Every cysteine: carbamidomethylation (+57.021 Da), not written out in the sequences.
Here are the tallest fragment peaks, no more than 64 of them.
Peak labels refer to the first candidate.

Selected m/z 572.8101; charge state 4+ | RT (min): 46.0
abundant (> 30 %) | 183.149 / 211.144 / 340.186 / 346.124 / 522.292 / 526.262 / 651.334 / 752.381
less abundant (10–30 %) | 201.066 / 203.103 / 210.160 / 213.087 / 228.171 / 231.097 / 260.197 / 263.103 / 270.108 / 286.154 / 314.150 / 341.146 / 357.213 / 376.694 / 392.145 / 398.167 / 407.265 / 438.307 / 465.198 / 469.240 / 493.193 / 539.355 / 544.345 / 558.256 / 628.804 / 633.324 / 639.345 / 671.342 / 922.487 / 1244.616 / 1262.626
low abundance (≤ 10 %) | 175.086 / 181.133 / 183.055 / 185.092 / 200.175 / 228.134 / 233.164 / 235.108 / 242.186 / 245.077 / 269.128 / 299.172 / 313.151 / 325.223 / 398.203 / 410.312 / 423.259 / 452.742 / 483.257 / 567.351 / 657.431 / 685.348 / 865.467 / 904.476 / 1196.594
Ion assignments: 260.197 y2 +IK, 407.265 y3 +F, 522.292 y4 +D, 651.334 y5 +E, 752.381 y6 +T, 376.694 y6(2+), 865.467 y7 +L, 922.487 y8 +G, 1262.626 y12, 228.171 b2 +KV, 325.223 b3 +P, 438.307 b4 +L, 567.351 b5 +E, 242.186 y2-H2O, 633.324 y5-H2O, 904.476 y8-H2O, 452.742 y8-H2O(2+), 1244.616 y12-H2O, 210.160 b2-H2O, 211.144 b2-NH3, 639.345 b11-H2O(2+), 200.175 a2, 410.312 a4, 539.355 a5, 185.092 internal-PD-CO, 203.103 internal-TE-CO, 213.087 internal-PD, 231.097 internal-TE, 235.108 internal-DF-CO, 245.077 internal-ED, 263.103 internal-DF, 270.108 internal-PDG, 299.172 internal-GAGL, 340.186 internal-PLE, 341.146 internal-PDGA, 346.124 internal-TED, 392.145 internal-EDF, 398.167 internal-PDGAG, 398.203 internal-KPDG, 493.193 internal-TEDF, 558.256 internal-PLEW[+31.9898], 671.342 internal-PLEW[+31.9898]I
Matches:
  KVPLEW[+31.9898]IKPDGAGLTEDFIK	0.85
Precursor mass error: +0.6 ppm
Explained intensity: 73%
Bonds covered: 12 of 19
Protein match: Pyrophosphate--fructose 6-phosphate 1-phosphotransferase (pfp, A3DCA6)
Location: 365-384
Protein's organism: Acetivibrio thermocellus
Measured neutral mass: 2287.211 Da
Residues the ladder does not order: K1-V2, W6-K8, P9-A12, I19-K20

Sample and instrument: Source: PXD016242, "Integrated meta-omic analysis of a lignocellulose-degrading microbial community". The protein sample was treated with trypsin for digestion. The mass spectrometer used was Q Exactive, with HCD as the fragmentation method.